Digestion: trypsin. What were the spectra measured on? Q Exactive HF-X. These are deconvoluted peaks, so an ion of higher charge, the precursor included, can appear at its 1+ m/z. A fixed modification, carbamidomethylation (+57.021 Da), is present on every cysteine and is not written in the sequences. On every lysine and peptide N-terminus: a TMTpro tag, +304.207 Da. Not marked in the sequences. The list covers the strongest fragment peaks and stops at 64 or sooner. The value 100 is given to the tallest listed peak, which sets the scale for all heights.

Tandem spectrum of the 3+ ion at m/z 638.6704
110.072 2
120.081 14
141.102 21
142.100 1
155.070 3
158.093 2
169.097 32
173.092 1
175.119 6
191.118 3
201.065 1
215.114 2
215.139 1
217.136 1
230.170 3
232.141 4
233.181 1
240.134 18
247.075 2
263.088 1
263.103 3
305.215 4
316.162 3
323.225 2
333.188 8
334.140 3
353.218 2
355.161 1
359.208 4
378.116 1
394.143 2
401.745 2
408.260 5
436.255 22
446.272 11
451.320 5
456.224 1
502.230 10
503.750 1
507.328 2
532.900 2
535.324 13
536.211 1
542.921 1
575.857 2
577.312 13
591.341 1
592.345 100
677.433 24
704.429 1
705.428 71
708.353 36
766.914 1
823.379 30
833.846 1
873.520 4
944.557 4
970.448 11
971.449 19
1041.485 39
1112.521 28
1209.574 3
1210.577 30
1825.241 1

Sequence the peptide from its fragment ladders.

The precursor's neutral mass is 1912.989 Da, given m/z 638.6704 and charge 3+.

Reading from the C-terminal end, the y series starts at water plus a proton (19.018):
y1 175.119: +156.101 = R
y2 232.141: +57.022 = G
y3 333.188: +101.047 = T
y4 446.272: +113.084 = L/I
y5 577.312: +131.040 = M
y6 708.353: +131.041 = M
y7 823.379: +115.026 = D
y8 970.448: +147.069 = F
y9 1041.485: +71.037 = A
y10 1112.521: +71.036 = A
y11 1209.574: +97.053 = P
Beyond the last y ion, up to the whole peptide (MH+): 704.42 = an unread stretch

Beginning at a proton (1.007), read the b ions from the N-terminus:
b1 436.255: +435.248 = M with the terminal +304.21
b2 535.324: +99.069 = V
b3 592.345: +57.021 = G
b4 705.428: +113.083 = L/I
b6 873.520: +168.092 = tentatively A + P, order unknown
b7 944.557: +71.037 = A

matched_peptide = MVGIPAAFDMMLTGR; calculated_mass = 1912.990 Da. The ladders do not distinguish L from I.

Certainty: 0.99
Fragment annotation: y1 175.119 | y2 232.141 | y3 333.188 | y4 446.272 | y5 577.312 | y6 708.353 | y7 823.379 | y8 970.448 | y9 1041.485 | y10 1112.521 | y11 1209.574 | b1 436.255 | b2 535.324 | b3 592.345 | b4 705.428 | b6 873.520 | b7 944.557 | y1-NH3 158.093 | y2-NH3 215.114 | y3-NH3 316.162 | a1 408.260 | a2 507.328 | a4 677.433 | int PA-CO 141.102 | int PA 169.097 | int LT 215.139 | int PAA 240.134 | int DM 247.075 | int MM 263.088 | int FD 263.103 | int AFD 334.140 | int IPAA 353.218 | int DMM 378.116 | int FDM 394.143 | int PAAFD 502.230 | immonium F 120.081 | cleaved tag 305.215